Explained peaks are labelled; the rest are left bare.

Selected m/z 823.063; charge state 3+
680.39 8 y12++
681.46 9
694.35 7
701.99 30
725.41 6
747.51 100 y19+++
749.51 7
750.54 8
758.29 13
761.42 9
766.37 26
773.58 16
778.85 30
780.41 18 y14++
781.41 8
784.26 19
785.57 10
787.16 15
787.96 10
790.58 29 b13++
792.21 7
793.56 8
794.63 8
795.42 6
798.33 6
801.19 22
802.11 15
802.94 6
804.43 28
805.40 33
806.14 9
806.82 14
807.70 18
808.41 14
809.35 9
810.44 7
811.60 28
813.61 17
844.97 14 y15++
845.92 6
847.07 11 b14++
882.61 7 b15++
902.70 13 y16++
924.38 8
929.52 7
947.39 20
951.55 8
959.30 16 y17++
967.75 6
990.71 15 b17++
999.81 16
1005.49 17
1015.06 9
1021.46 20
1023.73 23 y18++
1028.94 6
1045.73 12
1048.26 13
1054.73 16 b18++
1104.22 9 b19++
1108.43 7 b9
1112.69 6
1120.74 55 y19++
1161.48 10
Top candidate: VQH[+57.0215]ELDEAEERADIAESQVNK (low, 55%); else [+57.0215]-VQHELDEAEERADIAESQVNK (very low, 15%); else VQHE[+57.0215]LDEAEERADIAESQVNK (very low, 10%); else another sequence or form (very low, 20%)
Observed mass: 2466.167 Da

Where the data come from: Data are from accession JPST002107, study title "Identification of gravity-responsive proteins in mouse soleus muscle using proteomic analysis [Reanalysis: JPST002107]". Source species: Mus musculus. Soleus muscle proteins, apparently split into soluble and insoluble fractions, tryptic digestion, LC-MS/MS data-dependent acquisition on LTQ Orbitrap Elite; Mascot search against UniProt, 1% FDR; label-free quantification in Progenesis. The digesting enzyme was trypsin. Spectra were recorded on LTQ Orbitrap Elite using CID fragmentation. Fragments were measured at unit resolution, so match them within 0.5 m/z.